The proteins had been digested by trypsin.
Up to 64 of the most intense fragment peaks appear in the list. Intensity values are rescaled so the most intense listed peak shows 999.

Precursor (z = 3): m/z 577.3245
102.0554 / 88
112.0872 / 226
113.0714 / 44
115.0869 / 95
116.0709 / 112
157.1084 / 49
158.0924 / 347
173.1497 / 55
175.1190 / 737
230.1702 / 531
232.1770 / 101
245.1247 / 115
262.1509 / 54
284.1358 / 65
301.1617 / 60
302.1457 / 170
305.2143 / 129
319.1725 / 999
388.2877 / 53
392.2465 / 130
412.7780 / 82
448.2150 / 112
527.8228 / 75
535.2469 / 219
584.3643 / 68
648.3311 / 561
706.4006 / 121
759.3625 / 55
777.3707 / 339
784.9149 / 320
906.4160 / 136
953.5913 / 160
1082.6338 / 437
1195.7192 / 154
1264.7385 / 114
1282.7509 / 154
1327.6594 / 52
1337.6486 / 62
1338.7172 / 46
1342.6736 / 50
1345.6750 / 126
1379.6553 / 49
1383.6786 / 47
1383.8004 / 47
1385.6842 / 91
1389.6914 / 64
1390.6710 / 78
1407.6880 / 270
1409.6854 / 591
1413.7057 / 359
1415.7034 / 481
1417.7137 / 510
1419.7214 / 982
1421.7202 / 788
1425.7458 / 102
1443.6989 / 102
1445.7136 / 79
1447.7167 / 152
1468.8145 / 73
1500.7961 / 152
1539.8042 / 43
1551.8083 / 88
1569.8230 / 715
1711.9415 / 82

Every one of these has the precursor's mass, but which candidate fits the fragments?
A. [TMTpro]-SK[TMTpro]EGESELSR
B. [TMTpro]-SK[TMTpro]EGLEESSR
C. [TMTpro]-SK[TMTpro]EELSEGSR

C ([TMTpro]-SK[TMTpro]EELSEGSR).

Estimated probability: 0.99
Interpreted peaks: 102.0554 = Imm-E | 112.0872 = Imm-R-NH3 | 157.1084 = y1-H2O | 158.0924 = y1-NH3 | 175.1190 = y1 | 245.1247 = y2-NH3 | 262.1509 = y2 | 301.1617 = y3-H2O | 302.1457 = y3-NH3 | 305.2143 = whole tag | 319.1725 = y3 | 392.2465 = b1 | 412.7780 = b2 2+ | 448.2150 = y4 | 535.2469 = y5 | 648.3311 = y6 | 706.4006 = b7 2+ | 759.3625 = y7-H2O | 777.3707 = y7 | 906.4160 = y8 | 953.5913 = b3 | 1082.6338 = b4 | 1195.7192 = b5 | 1264.7385 = b6-H2O | 1282.7509 = b6 | 1338.7172 = y9 | 1468.8145 = b8